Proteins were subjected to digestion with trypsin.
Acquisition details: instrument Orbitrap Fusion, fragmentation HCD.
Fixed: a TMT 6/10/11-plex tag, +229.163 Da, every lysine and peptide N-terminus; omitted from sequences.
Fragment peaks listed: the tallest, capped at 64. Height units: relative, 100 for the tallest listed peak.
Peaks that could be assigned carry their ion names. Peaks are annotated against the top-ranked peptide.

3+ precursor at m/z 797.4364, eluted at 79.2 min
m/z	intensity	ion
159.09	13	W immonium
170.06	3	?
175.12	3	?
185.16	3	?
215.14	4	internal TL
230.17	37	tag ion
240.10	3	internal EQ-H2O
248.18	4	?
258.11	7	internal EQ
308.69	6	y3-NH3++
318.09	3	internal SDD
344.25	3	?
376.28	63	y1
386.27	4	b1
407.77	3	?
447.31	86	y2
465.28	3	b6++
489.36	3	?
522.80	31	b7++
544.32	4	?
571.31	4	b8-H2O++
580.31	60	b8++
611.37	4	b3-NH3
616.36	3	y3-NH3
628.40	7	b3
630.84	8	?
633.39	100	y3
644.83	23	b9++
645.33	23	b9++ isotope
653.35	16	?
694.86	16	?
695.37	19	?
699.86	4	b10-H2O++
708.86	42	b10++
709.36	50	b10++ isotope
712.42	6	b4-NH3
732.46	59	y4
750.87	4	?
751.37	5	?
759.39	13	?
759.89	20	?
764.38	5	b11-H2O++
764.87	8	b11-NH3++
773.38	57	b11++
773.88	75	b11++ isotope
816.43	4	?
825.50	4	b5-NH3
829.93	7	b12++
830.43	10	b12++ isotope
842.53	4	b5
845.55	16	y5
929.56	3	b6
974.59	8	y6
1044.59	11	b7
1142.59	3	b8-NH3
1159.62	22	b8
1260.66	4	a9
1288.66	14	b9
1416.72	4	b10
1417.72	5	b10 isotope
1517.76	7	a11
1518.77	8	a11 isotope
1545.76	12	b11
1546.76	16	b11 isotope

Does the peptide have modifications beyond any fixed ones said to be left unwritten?
No reportable modification.

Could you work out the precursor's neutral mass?
Mass (neutral) 2389.287 Da, computed as (m/z − 1.00728) × 3.

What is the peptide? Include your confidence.
1) RIETLSDDEQEIVWAK	0.99

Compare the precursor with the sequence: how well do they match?
Using the theoretical m/z of 797.4371, one obtains an error of -0.9 ppm.

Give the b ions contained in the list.
b1, b3, b5, b6, b7, b8, b9, b10, b11 and b12.